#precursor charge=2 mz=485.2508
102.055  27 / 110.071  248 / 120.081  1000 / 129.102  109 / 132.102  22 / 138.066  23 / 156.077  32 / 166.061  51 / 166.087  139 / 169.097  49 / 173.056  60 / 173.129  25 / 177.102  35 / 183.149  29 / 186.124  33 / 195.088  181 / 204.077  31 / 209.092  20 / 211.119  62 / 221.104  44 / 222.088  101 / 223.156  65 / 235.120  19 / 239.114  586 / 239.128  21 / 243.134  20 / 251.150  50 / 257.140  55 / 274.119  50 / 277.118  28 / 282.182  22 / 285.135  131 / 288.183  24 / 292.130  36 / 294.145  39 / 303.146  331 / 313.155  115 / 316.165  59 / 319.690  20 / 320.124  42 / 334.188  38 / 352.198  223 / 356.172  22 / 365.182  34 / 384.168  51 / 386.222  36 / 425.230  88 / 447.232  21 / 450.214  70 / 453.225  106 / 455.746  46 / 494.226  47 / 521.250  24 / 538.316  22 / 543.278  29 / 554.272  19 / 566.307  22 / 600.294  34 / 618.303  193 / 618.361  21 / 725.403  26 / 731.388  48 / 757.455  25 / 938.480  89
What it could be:
  THIPAFHF [99%]
Calculated mass: 968.4868 Da; Error: +0.2 ppm; Share of listed intensity explained: 65%; Bond coverage: 6 of 7; Source protein: Cell division cycle protein 73 (cdc-73, Q9N5U5); Species: Caenorhabditis elegans; Measured neutral mass: 968.487 Da
Peak identities:
m/z 120.081: imm F
m/z 239.114: b(2)
m/z 303.146: y(2)
m/z 110.071: imm H
m/z 352.198: b(3)
m/z 618.303: y(5)
m/z 166.087: y(1)
m/z 285.135: y(2)-H2O
m/z 453.225: int. PAFH
m/z 450.214: y(3)
m/z 223.156: int. HI-CO
m/z 211.119: a(2)
m/z 316.165: int. PAF
m/z 251.150: int. HI
m/z 169.097: int. PA
m/z 731.388: y(6)
m/z 221.104: b(2)-H2O
m/z 521.250: y(4)
m/z 356.172: int. AFH
m/z 282.182: int. IPA

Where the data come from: The specimen is from Caenorhabditis elegans. Conditions of this sample: strain: syp-4::ha(ie29); gfp::cosa-1(meIs8); genotype: HA-tagged SYP-4, GFP-tagged COSA-1; material: meiotic nuclei from germline; time: young adult (48 hours after L1); medium: peptone-enriched nematode growth medium with E. coli OP50; treatment: bait: anti-HA antibody (SYP-4::HA); extract: anti-HA immunoprecipitation, in-gel digestion. For digestion, chymotrypsin was used.